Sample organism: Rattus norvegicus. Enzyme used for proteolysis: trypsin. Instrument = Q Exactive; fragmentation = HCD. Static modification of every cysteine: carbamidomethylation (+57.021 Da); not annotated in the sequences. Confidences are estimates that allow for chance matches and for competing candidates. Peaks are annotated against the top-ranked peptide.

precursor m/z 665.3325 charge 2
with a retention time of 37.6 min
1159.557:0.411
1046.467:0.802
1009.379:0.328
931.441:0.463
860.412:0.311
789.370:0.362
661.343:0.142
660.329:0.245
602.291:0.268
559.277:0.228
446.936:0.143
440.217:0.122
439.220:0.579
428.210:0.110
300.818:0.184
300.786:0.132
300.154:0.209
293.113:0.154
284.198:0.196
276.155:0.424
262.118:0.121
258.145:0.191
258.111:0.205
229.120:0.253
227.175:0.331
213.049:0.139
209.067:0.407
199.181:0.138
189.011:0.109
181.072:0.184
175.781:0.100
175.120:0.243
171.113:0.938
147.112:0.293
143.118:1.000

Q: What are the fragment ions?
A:
147.112,y1
559.277,y5
660.329,y6
789.370,y7
860.412,y8
931.441,y9
1046.467,y10
1159.557,y11
171.113,b2
284.198,b3
143.118,a2
300.154,internal-IDA

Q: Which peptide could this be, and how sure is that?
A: AVIDAAETSSTHK
Conf.: 90%
Could also be: n/a

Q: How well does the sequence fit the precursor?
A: That is an error of -5.1 ppm, since the calculated m/z is 665.3359.

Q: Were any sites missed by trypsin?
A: None.

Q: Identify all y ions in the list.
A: y1, y5, y6, y7, y8, y9, y10 and y11.